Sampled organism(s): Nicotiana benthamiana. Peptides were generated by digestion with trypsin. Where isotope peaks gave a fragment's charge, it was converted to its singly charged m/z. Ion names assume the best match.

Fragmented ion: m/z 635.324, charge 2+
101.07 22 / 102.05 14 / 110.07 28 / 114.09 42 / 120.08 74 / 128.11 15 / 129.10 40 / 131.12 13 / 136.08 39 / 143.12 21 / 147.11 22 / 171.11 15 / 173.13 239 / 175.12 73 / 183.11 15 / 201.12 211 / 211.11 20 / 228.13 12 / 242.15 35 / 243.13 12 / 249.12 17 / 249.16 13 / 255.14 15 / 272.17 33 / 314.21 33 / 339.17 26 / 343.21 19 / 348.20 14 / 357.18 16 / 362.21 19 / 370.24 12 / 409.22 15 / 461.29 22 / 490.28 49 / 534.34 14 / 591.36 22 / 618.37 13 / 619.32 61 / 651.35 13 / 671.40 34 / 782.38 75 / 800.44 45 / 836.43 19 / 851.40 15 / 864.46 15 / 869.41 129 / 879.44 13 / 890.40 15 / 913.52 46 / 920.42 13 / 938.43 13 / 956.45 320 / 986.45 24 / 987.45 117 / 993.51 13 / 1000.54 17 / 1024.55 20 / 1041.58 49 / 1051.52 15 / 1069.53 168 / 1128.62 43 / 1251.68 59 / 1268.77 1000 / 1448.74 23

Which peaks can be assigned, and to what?
175.12: y1 +R; 272.17: y2 +P; 343.21: y3 +A; 490.28: y4 +F; 619.32: y5 +E; 782.38: y6 +Y; 869.41: y7 +S; 956.45: y8 +S; 1069.53: y9 +L; 201.12: b2 +SL; 314.21: b3 +L; 255.14: y2-NH3; 851.40: y7-H2O; 938.43: y8-H2O; 1051.52: y9-H2O; 183.11: b2-H2O; 173.13: a2; 102.05: imm E; 120.08: imm F; 136.08: imm Y

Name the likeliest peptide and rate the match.
SLLSSYEFAPR (90%)